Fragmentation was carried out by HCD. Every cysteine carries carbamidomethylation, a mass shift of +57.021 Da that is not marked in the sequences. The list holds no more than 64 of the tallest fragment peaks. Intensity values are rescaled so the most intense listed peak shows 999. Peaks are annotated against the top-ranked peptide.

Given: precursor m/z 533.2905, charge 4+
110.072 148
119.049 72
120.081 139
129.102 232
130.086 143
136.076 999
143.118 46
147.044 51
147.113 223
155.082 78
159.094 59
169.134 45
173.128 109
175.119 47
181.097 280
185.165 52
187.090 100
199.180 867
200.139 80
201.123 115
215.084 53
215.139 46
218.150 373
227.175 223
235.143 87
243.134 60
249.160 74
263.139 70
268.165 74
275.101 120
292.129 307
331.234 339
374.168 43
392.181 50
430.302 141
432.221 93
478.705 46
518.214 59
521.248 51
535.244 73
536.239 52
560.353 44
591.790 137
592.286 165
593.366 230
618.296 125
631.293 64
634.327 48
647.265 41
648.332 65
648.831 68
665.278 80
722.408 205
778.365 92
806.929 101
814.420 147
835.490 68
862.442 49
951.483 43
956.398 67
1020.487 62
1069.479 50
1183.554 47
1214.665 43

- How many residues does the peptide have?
  Its length is 18 residues.

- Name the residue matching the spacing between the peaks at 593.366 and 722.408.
  gap=129.042; residue=glutamate (E); residue mass=129.043

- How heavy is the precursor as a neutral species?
  2129.133 Da, found by subtracting 1.00728 from the m/z and multiplying the difference by 4.

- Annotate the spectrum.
  136.076 = imm(Y); 199.180 = a2; 218.150 = y2; 331.234 = y3; 292.129 = int. YQ; 129.102 = y1-H2O; 593.366 = y5; 227.175 = b2; 147.113 = y1; 722.408 = y6; 592.286 = b10++ isotope; 110.072 = imm(H); 130.086 = y1-NH3; 430.302 = y4; 120.081 = imm(F); 591.790 = b10++; 201.123 = y2-NH3; 806.929 = y14++; 235.143 = int. YV-CO; 200.139 = y2-H2O; 263.139 = int. YV; 648.831 = b11++ isotope; 835.490 = y7; 648.332 = b11++; 243.134 = int. EL; 392.181 = int. EYV; 862.442 = y15-NH3++; 215.139 = int. EL-CO; 374.168 = int. EYV-H2O

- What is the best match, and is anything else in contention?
  LIYQFGGHHELIEYVIAK, secure
Probable second peptide in the scan: CILPGLVDAHTHPVWAGER (4+, m/z 532.78): 175.119 = y1; 432.221 = y4; 618.296 = y5; 814.420 = y7; 951.483 = y8